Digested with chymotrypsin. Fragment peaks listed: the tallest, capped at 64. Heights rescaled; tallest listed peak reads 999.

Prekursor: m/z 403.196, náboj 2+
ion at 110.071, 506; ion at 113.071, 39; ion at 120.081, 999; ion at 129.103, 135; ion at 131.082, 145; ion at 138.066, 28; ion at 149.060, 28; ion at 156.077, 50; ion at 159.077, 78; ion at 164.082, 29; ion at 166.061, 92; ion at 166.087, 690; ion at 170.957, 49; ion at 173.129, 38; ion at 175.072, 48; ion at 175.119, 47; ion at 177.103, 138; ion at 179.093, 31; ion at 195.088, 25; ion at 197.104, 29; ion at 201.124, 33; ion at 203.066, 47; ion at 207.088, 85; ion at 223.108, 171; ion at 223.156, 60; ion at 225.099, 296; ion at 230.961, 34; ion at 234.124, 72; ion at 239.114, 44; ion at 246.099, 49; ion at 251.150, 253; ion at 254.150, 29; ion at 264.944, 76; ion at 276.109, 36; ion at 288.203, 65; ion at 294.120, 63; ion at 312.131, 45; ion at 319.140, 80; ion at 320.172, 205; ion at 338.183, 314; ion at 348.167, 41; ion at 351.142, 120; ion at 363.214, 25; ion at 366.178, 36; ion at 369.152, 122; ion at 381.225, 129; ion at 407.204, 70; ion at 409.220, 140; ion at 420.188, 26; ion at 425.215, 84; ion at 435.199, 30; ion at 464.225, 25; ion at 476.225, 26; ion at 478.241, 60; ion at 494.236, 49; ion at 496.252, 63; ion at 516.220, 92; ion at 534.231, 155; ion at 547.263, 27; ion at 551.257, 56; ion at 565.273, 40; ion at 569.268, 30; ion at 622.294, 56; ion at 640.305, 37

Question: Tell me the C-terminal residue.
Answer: Phenylalanine [F].

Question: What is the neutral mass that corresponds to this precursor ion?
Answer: It comes to 804.377 Da, via (m/z − 1.00728) × 2.

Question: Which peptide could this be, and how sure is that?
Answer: ASIHSSGF - 99%

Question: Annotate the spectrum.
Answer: 120.08 = imm F | 166.09 = y(1) | 110.07 = imm H | 338.18 = internal-SIH | 225.10 = internal-HS | 251.15 = internal-IH | 320.17 = internal-SIH-18 | 223.11 = y(2) | 534.23 = y(5) | 131.08 = a(2) | 409.22 = b(4) | 381.23 = a(4) | 369.15 = internal-HSSG | 516.22 = y(5)-18 | 207.09 = internal-HS-18 | 425.22 = internal-SIHS | 159.08 = b(2) | 294.12 = internal-HSS-18 | 496.25 = b(5) | 223.16 = internal-IH-28 | 478.24 = b(5)-18 | 622.29 = b(7)-18 | 175.07 = internal-SS | 312.13 = internal-HSS | 565.27 = b(6)-18 | 173.13 = internal-SI-28 | 640.31 = b(7) | 201.12 = internal-SI | 197.10 = internal-HS-28 | 254.15 = b(3)-18

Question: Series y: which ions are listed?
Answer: y1, y2 and y5.

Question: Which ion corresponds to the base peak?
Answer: What appears at m/z 120.081 is imm F, namely the immonium ion of phenylalanine.

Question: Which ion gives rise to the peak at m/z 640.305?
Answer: The annotation at m/z 640.305 is b(7), which stands for the first 7 residues (ASIHSSG), charge 1+.